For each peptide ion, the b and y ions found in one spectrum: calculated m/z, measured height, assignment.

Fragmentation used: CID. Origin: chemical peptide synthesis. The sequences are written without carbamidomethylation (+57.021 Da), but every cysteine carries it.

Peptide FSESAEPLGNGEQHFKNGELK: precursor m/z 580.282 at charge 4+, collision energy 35
235.108 (5) <b2>
260.197 (4) <y2>
364.150 (1) <b3>
418.237 (1) <y7^2+>
429.554 (4) <y11^3+>
451.182 (4) <b4>
467.569 (3) <y12^3+>
486.767 (11) <y8^2+>
522.219 (7) <b5>
524.271 (3) <y14^3+>
550.796 (16) <y9^2+>
556.622 (100) <y15^3+>
560.304 (3) <y5>
599.636 (1) <y16^3+>
615.317 (6) <y10^2+>
623.315 (5) <y17^3+>
643.828 (11) <y11^2+>
651.262 (14) <b6>
652.325 (12) <y18^3+>
686.977 (5) <b19^3+>
688.399 (1) <y6>
695.340 (26) <y19^3+>
700.849 (16) <y12^2+>
724.350 (17) <y20^3+>
729.360 (70) <y13^2+>
742.326 (1) <b14^2+>
748.315 (11) <b7>
785.902 (6) <y14^2+>
815.860 (1) <b15^2+>
834.429 (32) <y15^2+>
835.467 (9) <y7>
861.399 (2) <b8>
918.420 (2) <b9>
934.469 (2) <y17^2+>
977.984 (1) <y18^2+>

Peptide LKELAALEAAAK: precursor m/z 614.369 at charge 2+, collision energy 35
218.150 (2) <y2>
242.186 (17) <b2>
289.187 (2) <y3>
360.224 (8) <y4>
371.229 (17) <b3>
372.716 (3) <y8^2+>
470.279 (4) <b9^2+>
484.313 (12) <b4>
489.267 (10) <y5>
541.316 (1) <b11^2+>
555.350 (16) <b5>
557.827 (32) <y11^2+>
602.351 (16) <y6>
626.387 (7) <b6>
673.388 (41) <y7>
739.471 (9) <b7>
744.425 (50) <y8>
857.509 (42) <y9>
868.514 (6) <b8>
939.551 (3) <b9>
986.552 (100) <y10>
1010.588 (5) <b10>
1081.625 (6) <b11>

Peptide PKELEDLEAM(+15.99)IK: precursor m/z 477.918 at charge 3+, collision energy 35
147.113 (3) <y1>
226.155 (3) <b2>
260.197 (7) <y2>
299.166 (4) <b5^2+>
304.160 (2) <y5^2+>
355.198 (3) <b3>
356.679 (36) <b6^2+>
360.702 (18) <y6^2+>
407.232 (9) <y3>
413.221 (38) <b7^2+>
418.215 (4) <y7^2+>
468.282 (13) <b4>
478.269 (2) <y4>
513.261 (4) <b9^2+>
586.779 (2) <b10^2+>
597.324 (18) <b5>
603.800 (1) <y10^2+>
607.312 (100) <y5>
643.321 (3) <b11^2+>
667.847 (5) <y11^2+>
712.351 (21) <b6>
720.396 (18) <y6>
825.435 (11) <b7>
835.423 (9) <y7>

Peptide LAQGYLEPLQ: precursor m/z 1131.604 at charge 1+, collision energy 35
357.213 (8) <y3>
486.256 (9) <y4>
533.272 (4) <b5>
599.340 (7) <y5>
646.356 (8) <b6>
762.403 (3) <y6>
775.398 (100) <b7>
819.425 (9) <y7>
872.451 (7) <b8>
947.483 (14) <y8>
985.535 (66) <b9>
1018.520 (2) <y9>

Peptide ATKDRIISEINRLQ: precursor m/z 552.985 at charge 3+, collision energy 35
173.092 (4) <b2>
260.160 (4) <y2>
265.656 (3) <y4^2+>
286.661 (4) <b5^2+>
301.187 (1) <b3>
322.198 (4) <y5^2+>
343.203 (8) <b6^2+>
386.719 (4) <y6^2+>
399.745 (20) <b7^2+>
416.262 (11) <y3>
430.235 (5) <y7^2+>
443.261 (9) <b8^2+>
486.777 (5) <y8^2+>
507.783 (32) <b9^2+>
530.305 (57) <y4>
543.319 (5) <y9^2+>
564.325 (8) <b10^2+>
572.315 (5) <b5>
621.370 (22) <y10^2+>
643.389 (34) <y5>
678.883 (75) <y11^2+>
685.399 (16) <b6>
699.397 (24) <b12^2+>
742.931 (100) <y12^2+>
755.939 (88) <b13^2+>
772.431 (18) <y6>
793.455 (9) <y13^2+>
798.483 (13) <b7>
859.463 (43) <y7>
885.515 (3) <b8>
972.547 (4) <y8>
1014.558 (4) <b9>

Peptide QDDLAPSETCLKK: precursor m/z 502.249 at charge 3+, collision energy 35
325.189 (4) <y5^2+>
481.752 (100) <y8^2+>
517.271 (77) <y9^2+>
573.813 (19) <y10^2+>
631.326 (31) <y11^2+>
688.840 (12) <y12^2+>

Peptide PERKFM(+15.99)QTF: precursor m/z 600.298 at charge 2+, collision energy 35
227.103 (4) <b2>
267.134 (8) <y2>
383.204 (8) <b3>
467.234 (17) <b7^2+>
487.250 (42) <y7^2+>
511.299 (17) <b4>
517.758 (100) <b8^2+>
542.228 (8) <y4>
551.771 (8) <y8^2+>
658.367 (12) <b5>
805.403 (17) <b6>
817.391 (4) <y6>
933.461 (8) <b7>
973.492 (8) <y7>

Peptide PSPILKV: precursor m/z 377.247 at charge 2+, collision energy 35
118.086 (1) <y1>
185.092 (39) <b2>
246.181 (4) <y2>
285.205 (28) <y5^2+>
318.708 (5) <b6^2+>
328.721 (2) <y6^2+>
359.265 (7) <y3>
395.229 (4) <b4>
472.349 (2) <y4>
508.313 (16) <b5>
569.402 (100) <y5>
636.408 (5) <b6>
656.434 (9) <y6>

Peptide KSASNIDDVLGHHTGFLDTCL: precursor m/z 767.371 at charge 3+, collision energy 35
292.133 (16) <y2>
358.682 (3) <b7^2+>
393.180 (11) <y3>
508.207 (5) <y4>
600.777 (2) <y10^2+>
601.330 (3) <b6>
619.312 (5) <b12^2+>
621.291 (6) <y5>
629.288 (3) <y11^2+>
685.830 (4) <y12^2+>
687.842 (44) <b13^2+>
716.357 (11) <b7>
735.364 (11) <y13^2+>
738.365 (10) <b14^2+>
792.877 (4) <y14^2+>
825.381 (3) <y7>
831.384 (19) <b8>
840.410 (32) <b16^2+>
896.952 (64) <b17^2+>
906.933 (2) <y16^2+>
926.429 (3) <y8>
930.453 (8) <b9>
954.466 (100) <b18^2+>
963.954 (6) <y17^2+>
1004.990 (88) <b19^2+>
1007.470 (8) <y18^2+>
1043.537 (15) <b10>
1063.488 (4) <y9>
1085.005 (17) <b20^2+>
1086.505 (74) <y20^2+>
1100.558 (2) <b11>
1200.547 (1) <y10>
1237.617 (2) <b12>
1257.568 (5) <y11>

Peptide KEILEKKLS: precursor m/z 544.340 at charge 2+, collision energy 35
219.134 (23) <y2>
258.145 (15) <b2>
359.229 (2) <y6^2+>
371.229 (12) <b3>
415.771 (10) <y7^2+>
435.276 (44) <b7^2+>
475.324 (100) <y4>
480.292 (52) <y8^2+>
484.313 (6) <b4>
613.356 (4) <b5>
717.451 (21) <y6>
741.451 (15) <b6>
830.535 (71) <y7>
869.545 (29) <b7>
959.577 (48) <y8>